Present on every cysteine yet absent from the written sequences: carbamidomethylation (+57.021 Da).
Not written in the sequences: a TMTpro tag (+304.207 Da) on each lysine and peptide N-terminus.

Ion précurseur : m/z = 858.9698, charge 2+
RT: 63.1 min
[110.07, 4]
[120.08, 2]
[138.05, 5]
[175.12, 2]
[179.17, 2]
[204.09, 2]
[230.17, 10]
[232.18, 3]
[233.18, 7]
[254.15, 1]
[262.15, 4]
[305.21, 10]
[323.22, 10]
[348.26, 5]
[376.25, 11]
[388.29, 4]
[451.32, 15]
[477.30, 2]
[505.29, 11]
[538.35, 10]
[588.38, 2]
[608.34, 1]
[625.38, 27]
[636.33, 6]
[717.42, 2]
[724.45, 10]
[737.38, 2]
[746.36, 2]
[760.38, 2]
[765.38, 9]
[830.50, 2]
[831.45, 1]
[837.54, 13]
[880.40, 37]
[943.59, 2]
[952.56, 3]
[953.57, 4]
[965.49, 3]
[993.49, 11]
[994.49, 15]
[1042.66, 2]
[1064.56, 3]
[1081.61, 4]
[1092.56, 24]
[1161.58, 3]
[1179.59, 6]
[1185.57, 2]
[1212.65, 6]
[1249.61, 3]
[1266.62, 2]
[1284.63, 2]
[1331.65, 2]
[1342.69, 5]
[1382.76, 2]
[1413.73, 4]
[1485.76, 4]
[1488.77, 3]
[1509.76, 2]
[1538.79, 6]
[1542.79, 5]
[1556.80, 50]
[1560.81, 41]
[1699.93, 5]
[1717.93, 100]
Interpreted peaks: 451.32: y1, 538.35: y2, 625.38: y3, 724.45: y4, 837.54: y5, 952.56: y6, 1081.61: y7, 1212.65: y8, 376.25: b1, 505.29: b2, 636.33: b3, 765.38: b4, 880.40: b5, 993.49: b6, 1092.56: b7, 1179.59: b8, 1266.62: b9, 1161.58: b8-H2O, 348.26: a1, 477.30: a2, 608.34: a3, 737.38: a4, 965.49: a6, 1064.56: a7, 305.21: tag ion, 953.57: y6 M+1
Possible peptides:
1) AEMEDLVSSK | very strong, 99%
Modifications: only the fixed ones
Theoretical neutral mass: 1715.9261 Da
Explained intensity: 42%
Backbone bonds with an ion: 9 of 9
Protein: Myosin-11 (Fragments) (Myh11, Q63862)

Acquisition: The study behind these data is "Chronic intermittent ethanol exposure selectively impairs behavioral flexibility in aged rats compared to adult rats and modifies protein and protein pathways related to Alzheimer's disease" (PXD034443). Species sampled: Rattus norvegicus. Conditions of this sample: material: hippocampus; time: aged (70 weeks old at start); tmt mix: ethanol gavage and water gavage rats; fraction: 20. The proteins had been digested by trypsin. Spectra were acquired on Q Exactive HF.